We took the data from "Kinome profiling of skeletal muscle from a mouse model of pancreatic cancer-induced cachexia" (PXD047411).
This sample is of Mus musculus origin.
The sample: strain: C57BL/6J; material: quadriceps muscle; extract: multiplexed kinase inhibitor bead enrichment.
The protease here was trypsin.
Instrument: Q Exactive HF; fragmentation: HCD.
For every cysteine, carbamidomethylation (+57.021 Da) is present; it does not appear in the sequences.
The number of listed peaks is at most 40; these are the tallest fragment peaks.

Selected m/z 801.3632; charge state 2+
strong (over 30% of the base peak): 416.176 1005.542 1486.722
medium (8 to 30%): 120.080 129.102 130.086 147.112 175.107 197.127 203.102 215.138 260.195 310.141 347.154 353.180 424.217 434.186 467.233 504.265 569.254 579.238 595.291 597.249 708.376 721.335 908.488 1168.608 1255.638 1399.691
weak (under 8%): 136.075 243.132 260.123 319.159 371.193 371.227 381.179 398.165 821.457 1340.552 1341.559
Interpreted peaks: 147.112: y1; 260.195: y2; 504.265: y4; 243.132: b2; 371.193: b3; 129.102: y1-H2O; 130.086: y1-NH3; 371.227: y3-H2O; 353.180: b3-H2O; 424.217: b4-H2O; 215.138: a2; 120.080: F immonium
Sequences that fit:
1. ELQAFENIEDEIK and an aluminium ion in place of three protons (+23.958 Da), position not fixed by the fragments: 0.40
2. anything else: 0.60